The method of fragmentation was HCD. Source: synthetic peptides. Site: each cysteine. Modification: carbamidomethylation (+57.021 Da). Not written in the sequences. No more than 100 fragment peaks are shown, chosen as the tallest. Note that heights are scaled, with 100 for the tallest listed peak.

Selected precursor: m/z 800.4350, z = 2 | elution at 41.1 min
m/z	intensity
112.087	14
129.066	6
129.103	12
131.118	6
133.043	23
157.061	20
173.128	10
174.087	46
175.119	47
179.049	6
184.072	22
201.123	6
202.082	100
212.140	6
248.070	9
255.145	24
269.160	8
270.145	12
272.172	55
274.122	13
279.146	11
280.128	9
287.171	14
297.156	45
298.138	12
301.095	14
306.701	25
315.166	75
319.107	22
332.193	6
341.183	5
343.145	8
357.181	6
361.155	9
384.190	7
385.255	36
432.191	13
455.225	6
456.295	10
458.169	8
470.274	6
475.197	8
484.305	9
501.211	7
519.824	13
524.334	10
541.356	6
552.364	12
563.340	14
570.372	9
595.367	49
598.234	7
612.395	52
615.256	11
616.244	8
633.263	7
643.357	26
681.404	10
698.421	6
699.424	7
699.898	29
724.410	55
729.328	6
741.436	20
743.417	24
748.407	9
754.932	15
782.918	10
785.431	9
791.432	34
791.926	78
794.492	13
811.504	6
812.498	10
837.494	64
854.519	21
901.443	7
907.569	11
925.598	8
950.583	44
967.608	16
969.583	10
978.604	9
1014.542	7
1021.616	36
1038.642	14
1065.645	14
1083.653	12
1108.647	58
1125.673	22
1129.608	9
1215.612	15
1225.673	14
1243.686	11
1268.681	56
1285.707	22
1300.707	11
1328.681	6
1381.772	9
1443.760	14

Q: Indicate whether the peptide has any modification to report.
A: None.

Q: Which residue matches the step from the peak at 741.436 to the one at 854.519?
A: The two peaks differ by 113.083; this matches leucine or isoleucine (L/I), residue mass 113.084.

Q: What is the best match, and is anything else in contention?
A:
1) NSLCSALLEARLPR	99%

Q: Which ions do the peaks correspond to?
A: imm R-NH3 (112.087), imm C(cam) (133.043), int. SL-CO (173.128), a(2) (174.087), y(1) (175.119), b(2)-H2O (184.072), int. SL (201.123), b(2) (202.082), int. CS (248.070), y(2)-NH3 (255.145), y(2) (272.172), int. LC (274.122), a(3) (287.171), b(3)-H2O (297.156), b(3)-NH3 (298.138), int. CSA-H2O (301.095), b(3) (315.166), int. CSA (319.107), int. SLC-H2O (343.145), int. SLC (361.155), y(3) (385.255), int. LCSA (432.191), b(4)-NH3 (458.169), int. LEAR (470.274), b(4) (475.197), y(8)++ (484.305), y(9)++ (519.824), y(4)-NH3 (524.334), y(4) (541.356), y(10)++ (563.340), y(5)-NH3 (595.367), y(5) (612.395), b(6)-H2O (615.256), b(6)-NH3 (616.244), b(6) (633.263), y(11)++ (643.357), y(12)++ (699.898), y(6)-NH3 (724.410), b(7)-NH3 (729.328), y(6) (741.436), y(13)++ (743.417), prec-H2O++ (791.432), prec-NH3++ (791.926), y(7)-NH3 (837.494), y(7) (854.519), y(8)-NH3 (950.583), y(8) (967.608), y(9)-NH3 (1021.616), y(9) (1038.642), y(10)-NH3 (1108.647), y(10) (1125.673), b(11) (1215.612), y(11)-NH3 (1268.681), y(11) (1285.707), y(12)-NH3 (1381.772)

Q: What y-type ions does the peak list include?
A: y1, y2, y3, y4, y5, y6, y7, y8, y9, y10, y11, y12 and y13.

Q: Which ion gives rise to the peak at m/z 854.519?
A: Peak at m/z 854.519, assigned y(7): the last 7 residues (LEARLPR), charge 1+.

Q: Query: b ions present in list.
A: b2, b3, b4, b6 and b11.

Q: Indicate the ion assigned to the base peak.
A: At m/z 202.082 the ion is b(2), which denotes the first 2 residues (NS), charge 1+.